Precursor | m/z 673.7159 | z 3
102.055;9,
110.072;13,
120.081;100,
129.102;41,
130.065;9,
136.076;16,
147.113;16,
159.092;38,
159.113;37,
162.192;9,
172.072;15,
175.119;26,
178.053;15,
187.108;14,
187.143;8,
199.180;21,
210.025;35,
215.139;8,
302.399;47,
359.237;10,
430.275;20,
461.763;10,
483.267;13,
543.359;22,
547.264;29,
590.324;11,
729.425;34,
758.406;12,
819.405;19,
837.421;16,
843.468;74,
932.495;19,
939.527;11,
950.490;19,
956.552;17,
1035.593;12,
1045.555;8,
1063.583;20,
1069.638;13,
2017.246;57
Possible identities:
  EGPSRPNVLLLNGELALAR (99%)
Modifications: none
Molecular formula: C88H151N27O27
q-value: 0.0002
Measured neutral mass: 2018.126 Da
Residues the ladder does not order: E1-V8, G13-E14, L17-A18
Matched peaks:
- 175.119: y1+
- 359.237: y3+
- 430.275: y4+
- 543.359: y5+
- 729.425: y7+
- 843.468: y8+
- 956.552: y9+
- 1069.638: y10+
- 837.421: b8+
- 950.490: b9+
- 1063.583: b10+
- 939.527: y9-NH3+
- 819.405: b8-H2O+
- 932.495: b9-H2O+
- 102.055: a1+
- 1035.593: a10+

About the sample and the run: Enzymatic digestion was performed using trypsin. Mass spectrometer: Orbitrap Fusion. The peak lists were processed by MaxQuant, which moves fragments of known charge to their 1+ m/z.